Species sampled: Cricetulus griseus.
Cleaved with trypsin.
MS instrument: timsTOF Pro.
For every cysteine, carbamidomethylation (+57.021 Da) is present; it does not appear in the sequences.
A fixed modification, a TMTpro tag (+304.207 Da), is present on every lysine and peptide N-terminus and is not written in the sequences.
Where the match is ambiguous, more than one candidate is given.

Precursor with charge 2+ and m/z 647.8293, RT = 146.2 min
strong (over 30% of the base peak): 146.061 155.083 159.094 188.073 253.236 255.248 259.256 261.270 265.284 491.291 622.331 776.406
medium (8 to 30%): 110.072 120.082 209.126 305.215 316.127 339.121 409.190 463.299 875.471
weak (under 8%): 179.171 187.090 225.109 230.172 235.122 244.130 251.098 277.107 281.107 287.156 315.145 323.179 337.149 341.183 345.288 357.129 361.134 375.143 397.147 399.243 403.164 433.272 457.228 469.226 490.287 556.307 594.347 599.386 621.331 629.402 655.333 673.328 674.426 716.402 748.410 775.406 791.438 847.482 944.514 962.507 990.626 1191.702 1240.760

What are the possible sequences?
WMPGVSQW 98%

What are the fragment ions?
244.130 is internal GVS; 305.215 is intact tag; 315.145 is y2-H2O; 316.127 is y2-NH3; 341.183 is internal PGVS; 403.164 is y3-NH3; 463.299 is a1; 491.291 is b1; 622.331 is b2; 673.328 is y6; 748.410 is a4; 776.406 is b4; 847.482 is a5; 875.471 is b5; 962.507 is b6